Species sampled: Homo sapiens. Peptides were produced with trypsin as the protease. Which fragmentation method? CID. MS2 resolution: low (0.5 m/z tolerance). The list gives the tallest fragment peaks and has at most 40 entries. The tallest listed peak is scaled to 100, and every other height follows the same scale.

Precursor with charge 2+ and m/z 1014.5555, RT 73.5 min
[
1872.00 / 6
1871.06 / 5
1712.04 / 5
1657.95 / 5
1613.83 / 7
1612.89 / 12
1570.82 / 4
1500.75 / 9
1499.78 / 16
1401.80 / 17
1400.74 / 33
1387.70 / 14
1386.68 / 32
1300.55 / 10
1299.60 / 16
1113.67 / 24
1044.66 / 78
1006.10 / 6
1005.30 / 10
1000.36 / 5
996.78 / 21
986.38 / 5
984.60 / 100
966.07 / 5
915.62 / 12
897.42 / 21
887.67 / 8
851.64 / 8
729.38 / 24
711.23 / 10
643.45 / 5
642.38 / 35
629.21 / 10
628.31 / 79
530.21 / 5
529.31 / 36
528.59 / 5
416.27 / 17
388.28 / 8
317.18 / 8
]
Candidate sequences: {"[+229.1629]-SVLLSWEPGSDGLSPVR": "99%"}
Calculated monoisotopic mass: 2027.0890 Da
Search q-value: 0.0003
Source protein: Protein sidekick-2 (SDK2, Q58EX2)
Protein positions: 1417-1433
Organism: Homo sapiens
Labelled peaks: 317.18 -> b1+, 388.28 -> a2+, 416.27 -> b2+, 529.31 -> b3+, 530.21 -> b3+ 13C, 628.31 -> y6+, 629.21 -> y6+ 13C, 642.38 -> b4+, 643.45 -> b4+ 13C, 711.23 -> b5-H2O+, 729.38 -> b5+, 897.42 -> b6-H2O+, 915.62 -> b6+, 984.60 -> y10+, 1005.30 -> parent-H2O++, 1044.66 -> b7+, 1113.67 -> y11+, 1299.60 -> y12+, 1300.55 -> y12+ 13C, 1386.68 -> y13+, 1387.70 -> y13+ 13C, 1400.74 -> b11+, 1401.80 -> b11+ 13C, 1499.78 -> y14+, 1500.75 -> y14+ 13C, 1570.82 -> b13+, 1612.89 -> y15+, 1613.83 -> y15+ 13C, 1657.95 -> b14+, 1712.04 -> y16+